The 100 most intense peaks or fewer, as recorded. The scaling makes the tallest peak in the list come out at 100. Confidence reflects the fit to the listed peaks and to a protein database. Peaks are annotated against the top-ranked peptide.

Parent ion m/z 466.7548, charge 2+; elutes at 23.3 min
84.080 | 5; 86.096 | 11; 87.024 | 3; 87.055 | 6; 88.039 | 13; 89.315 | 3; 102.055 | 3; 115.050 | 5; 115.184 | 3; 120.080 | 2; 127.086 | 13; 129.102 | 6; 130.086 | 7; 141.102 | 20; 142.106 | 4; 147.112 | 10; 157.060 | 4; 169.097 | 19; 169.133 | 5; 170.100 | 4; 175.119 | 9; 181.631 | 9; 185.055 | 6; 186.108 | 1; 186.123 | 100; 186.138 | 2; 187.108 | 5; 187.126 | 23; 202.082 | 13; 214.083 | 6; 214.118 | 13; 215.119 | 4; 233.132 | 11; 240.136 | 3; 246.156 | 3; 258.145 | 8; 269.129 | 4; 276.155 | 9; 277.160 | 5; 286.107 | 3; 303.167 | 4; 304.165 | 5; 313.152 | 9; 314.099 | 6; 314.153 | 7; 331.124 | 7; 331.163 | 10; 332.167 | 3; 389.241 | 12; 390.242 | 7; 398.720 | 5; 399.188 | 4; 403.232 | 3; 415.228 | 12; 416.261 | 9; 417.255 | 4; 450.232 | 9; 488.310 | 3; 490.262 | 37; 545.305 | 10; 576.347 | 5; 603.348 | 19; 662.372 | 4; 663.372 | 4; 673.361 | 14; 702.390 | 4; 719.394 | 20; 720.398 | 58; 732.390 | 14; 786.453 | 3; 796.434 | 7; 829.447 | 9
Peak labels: [(186.12, "a2+"), (187.13, "a2+ M+1"), (719.39, "y7+"), (214.12, "b2+"), (389.24, "y3+"), (86.10, "immonium L/I"), (331.16, "int VGSS"), (147.11, "y1+"), (276.16, "y2+"), (258.15, "y2-H2O+"), (390.24, "y3+ M+1"), (130.09, "y1-NH3+"), (129.10, "y1-H2O+"), (87.06, "a1+"), (84.08, "immonium K-NH3"), (662.37, "y6+"), (332.17, "int VGSS M+1"), (488.31, "y4+"), (102.06, "immonium E")]
Ranked matches:
  NVGSSVIEK, very strong
Modifications: none
Monoisotopic mass: 931.4975 Da
Mass error: -2.6 ppm
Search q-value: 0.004
Precursor neutral mass: 931.495 Da

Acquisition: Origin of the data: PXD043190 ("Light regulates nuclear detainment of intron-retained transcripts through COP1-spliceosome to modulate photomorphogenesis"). organism=Arabidopsis thaliana. Experimental condition: genotype: DCS2 overexpression (YFP tag); treatment: immunoprecipitation bait DCS2 (YFP tag). The digest was prepared with trypsin. Precursors were fragmented using HCD; instrument: Orbitrap Fusion.